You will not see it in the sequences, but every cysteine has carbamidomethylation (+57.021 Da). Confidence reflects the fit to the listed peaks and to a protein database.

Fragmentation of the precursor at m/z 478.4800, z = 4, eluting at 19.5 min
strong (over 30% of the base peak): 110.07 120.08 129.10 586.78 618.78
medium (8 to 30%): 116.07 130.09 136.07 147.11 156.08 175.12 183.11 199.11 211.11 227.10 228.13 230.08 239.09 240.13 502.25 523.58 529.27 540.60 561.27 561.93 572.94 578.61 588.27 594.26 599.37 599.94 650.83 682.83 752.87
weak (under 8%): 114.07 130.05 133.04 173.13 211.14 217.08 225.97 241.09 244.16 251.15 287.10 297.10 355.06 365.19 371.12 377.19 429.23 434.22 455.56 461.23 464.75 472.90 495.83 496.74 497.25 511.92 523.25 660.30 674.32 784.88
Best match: LNDGFKDEATVNEM(ox)RR
Est. probability: 99%
Other possibilities: none
Mods: oxidation on M14 | Chemical formula: C78H127N25O29S | Calculated mass: 1909.8952 Da | Protein: Solute carrier family 12 member 3 (SLC12A3, P55017) | Residues: 920-935 | Residues whose order the peaks leave open: G4-F5, T10-R15
Fragment ions: 175.12 y1, 461.23 y7(2+), 496.74 y8(2+), 561.27 y9(2+), 618.78 y10(2+), 682.83 y11(2+), 455.56 y11(3+), 784.88 y13(2+), 523.58 y13(3+), 561.93 y14(3+), 599.94 y15(3+), 228.13 b2, 429.23 y7-CH4SO(2+), 464.75 y8-CH4SO(2+), 529.27 y9-CH4SO(2+), 650.83 y11-CH4SO(2+), 674.32 y11-NH3(2+), 211.11 b2-NH3, 586.78 b11-H2O(2+), 287.10 internal-NDG, 120.08 immonium F

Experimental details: The sample was prepared from Homo sapiens. Recorded for this sample: material: urine; clinical group: healthy; extract: protein fraction (ultrafiltration retentate, digested); fraction: fraction 7-9; method: LC-MS/MS, Q Exactive. Fragmentation mode: HCD.